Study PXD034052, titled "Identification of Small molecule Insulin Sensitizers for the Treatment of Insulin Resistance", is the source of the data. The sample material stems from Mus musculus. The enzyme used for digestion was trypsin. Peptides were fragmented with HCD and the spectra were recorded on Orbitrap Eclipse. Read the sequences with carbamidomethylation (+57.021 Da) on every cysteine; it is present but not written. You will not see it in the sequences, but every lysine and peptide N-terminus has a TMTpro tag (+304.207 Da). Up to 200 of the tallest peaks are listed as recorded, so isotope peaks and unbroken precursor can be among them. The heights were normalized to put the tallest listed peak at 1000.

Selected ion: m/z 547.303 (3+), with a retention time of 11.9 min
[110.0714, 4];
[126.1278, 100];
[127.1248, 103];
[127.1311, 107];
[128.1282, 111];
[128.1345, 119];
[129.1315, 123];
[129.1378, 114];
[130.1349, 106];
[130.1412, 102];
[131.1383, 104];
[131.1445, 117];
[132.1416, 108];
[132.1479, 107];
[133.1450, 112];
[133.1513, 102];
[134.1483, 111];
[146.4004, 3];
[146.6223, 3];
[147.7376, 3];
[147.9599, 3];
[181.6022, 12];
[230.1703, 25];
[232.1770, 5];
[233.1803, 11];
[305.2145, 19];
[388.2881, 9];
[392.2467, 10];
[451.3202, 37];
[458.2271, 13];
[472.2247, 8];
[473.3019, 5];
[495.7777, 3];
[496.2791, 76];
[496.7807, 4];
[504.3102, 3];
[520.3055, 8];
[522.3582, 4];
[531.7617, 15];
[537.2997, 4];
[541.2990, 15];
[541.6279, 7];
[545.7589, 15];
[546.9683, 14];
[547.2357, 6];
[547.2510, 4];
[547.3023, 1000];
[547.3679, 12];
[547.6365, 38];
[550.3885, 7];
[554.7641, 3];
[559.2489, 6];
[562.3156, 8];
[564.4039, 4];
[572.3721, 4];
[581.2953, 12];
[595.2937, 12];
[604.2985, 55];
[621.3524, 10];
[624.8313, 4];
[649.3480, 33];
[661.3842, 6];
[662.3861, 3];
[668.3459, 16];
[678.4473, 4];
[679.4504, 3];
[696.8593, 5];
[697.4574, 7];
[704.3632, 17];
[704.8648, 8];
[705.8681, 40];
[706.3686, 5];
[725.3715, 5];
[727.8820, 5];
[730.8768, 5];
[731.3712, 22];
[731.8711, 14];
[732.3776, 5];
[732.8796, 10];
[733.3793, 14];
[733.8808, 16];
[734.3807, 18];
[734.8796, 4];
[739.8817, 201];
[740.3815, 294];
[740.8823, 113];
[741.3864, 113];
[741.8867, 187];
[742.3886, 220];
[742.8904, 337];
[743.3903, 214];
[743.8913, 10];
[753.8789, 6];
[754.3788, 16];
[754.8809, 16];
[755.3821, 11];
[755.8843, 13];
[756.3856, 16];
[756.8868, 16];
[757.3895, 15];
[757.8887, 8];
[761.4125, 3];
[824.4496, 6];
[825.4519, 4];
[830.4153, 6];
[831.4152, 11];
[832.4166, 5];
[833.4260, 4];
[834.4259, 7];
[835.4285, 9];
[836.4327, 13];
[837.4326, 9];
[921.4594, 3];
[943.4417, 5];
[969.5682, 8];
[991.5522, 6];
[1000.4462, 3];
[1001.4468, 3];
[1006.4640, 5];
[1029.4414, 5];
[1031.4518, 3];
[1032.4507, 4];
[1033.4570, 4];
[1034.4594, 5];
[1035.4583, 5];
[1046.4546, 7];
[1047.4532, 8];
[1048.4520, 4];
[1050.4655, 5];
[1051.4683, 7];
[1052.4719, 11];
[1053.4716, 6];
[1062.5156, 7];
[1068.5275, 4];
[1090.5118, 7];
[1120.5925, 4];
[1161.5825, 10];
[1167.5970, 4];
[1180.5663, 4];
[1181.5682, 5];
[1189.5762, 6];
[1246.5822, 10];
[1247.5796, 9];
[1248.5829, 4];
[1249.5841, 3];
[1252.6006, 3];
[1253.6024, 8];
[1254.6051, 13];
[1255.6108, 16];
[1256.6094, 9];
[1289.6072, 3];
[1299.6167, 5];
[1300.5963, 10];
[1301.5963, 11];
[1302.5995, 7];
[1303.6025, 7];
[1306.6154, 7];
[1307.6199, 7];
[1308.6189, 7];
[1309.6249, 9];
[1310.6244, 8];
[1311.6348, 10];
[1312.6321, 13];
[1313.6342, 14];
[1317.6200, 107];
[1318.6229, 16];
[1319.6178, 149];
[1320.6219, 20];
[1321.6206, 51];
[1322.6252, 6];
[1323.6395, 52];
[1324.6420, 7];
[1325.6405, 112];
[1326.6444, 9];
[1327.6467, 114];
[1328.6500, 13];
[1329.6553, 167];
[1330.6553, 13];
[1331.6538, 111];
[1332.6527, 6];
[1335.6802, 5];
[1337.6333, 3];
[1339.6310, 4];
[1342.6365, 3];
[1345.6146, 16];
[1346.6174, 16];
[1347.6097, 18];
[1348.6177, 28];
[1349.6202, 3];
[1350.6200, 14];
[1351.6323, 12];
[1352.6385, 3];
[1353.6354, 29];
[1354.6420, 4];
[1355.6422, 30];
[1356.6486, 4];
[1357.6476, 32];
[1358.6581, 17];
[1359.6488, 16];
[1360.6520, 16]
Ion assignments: no assignments
Proposed peptide: unknown